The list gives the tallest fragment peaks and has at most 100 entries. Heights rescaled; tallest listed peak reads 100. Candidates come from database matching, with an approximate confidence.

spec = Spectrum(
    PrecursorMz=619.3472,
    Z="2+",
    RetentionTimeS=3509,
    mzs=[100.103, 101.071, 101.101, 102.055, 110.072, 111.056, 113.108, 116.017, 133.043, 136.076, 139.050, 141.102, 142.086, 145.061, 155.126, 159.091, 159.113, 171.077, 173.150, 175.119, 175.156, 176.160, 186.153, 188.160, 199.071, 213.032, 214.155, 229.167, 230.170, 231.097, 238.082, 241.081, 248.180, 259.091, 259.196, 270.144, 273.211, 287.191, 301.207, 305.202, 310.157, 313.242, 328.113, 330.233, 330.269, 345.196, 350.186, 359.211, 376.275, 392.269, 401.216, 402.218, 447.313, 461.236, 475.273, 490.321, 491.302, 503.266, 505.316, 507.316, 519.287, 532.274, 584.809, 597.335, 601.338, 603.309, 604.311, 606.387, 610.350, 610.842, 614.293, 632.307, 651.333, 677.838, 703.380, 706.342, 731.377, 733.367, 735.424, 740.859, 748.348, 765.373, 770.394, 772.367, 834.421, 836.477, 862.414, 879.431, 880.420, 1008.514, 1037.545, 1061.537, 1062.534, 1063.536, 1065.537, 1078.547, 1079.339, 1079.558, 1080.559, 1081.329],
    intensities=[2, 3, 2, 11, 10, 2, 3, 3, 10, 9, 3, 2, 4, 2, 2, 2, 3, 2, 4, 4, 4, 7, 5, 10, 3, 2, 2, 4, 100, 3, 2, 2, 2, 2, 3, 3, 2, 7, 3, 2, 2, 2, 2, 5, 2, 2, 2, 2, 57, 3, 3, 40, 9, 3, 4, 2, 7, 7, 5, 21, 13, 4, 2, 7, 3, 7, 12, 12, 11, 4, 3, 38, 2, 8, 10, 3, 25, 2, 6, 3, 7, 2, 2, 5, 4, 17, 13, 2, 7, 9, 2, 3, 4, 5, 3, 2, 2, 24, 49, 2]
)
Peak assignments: 102.055 E immonium, 230.170 whole tag, 259.196 a1, 287.191 b1, 359.211 y4-18(2+), 376.275 y1, 402.218 b2, 475.273 a3, 503.266 b3, 507.316 y2, 604.311 a4, 606.387 y3, 614.293 b4-18, 632.307 b4, 703.380 a5, 731.377 b5, 735.424 y4, 834.421 a6, 836.477 y5, 862.414 b6
Ranked matches: {"[+229.1629]-GDTEVMK[+229.1629]": 0.99}
Molecular formula: C47[13C]8H94N10[15N]2O17S; Precursor mass error: +0.7 ppm; Residues whose order the peaks leave open: none

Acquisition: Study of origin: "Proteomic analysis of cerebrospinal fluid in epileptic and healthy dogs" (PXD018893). Organism: Canis lupus familiaris. Conditions of this sample: material: cerebrospinal fluid. Protein cleavage by trypsin. Tandem mass spectra were obtained on Q Exactive Plus.